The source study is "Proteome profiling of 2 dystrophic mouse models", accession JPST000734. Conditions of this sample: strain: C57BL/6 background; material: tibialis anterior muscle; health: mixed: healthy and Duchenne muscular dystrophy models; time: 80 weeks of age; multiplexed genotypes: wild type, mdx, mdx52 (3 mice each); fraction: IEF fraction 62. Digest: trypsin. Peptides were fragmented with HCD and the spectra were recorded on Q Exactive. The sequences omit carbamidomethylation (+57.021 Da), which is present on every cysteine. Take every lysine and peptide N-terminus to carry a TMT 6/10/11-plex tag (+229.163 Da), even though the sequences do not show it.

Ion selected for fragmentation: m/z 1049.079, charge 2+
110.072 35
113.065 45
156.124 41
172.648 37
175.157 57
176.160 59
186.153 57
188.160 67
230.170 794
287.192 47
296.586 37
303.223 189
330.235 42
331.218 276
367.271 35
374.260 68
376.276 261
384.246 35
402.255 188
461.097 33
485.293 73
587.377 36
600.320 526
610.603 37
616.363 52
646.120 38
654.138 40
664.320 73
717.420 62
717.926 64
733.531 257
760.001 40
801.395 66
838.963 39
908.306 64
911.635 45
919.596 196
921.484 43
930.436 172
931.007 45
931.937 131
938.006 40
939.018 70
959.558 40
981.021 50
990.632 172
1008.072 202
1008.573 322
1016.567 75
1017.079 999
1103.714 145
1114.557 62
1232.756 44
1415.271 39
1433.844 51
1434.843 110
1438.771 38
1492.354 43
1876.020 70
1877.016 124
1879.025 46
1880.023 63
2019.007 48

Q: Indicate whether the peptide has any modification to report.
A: Yes. On the peptide: oxidation on M3.

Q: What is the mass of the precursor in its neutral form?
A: It comes to 2096.143 Da, via (m/z − 1.00728) × 2.

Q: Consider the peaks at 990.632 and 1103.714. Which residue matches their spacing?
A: Gap: 113.082 | Match: leucine or isoleucine (L/I) | Residue mass: 113.084

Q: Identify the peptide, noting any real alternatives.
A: TAM(ox)DNSEIAGEKK [0.99]

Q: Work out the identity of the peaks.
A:
mz,ion
1017.079,precursor-CH4SO++
230.170,tag ion
600.320,b4-CH4SO
331.218,b1
376.276,y1
733.531,y2
919.596,y4
303.223,a1
402.255,b2
930.436,b7-CH4SO
990.632,y5
1103.714,y6
485.293,b3-CH4SO
664.320,b4
374.260,a2
801.395,b6-CH4SO
717.926,y9++ 13C
717.420,y9++
1114.557,b9-CH4SO
1433.844,y9
1232.756,y7
384.246,b2-H2O

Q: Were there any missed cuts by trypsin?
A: 1 missed, following K12.

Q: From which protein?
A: MICOS complex subunit Mic60 (Immt, Q8CAQ8), residues 257 to 269.

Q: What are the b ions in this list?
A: b1, b2 and b4.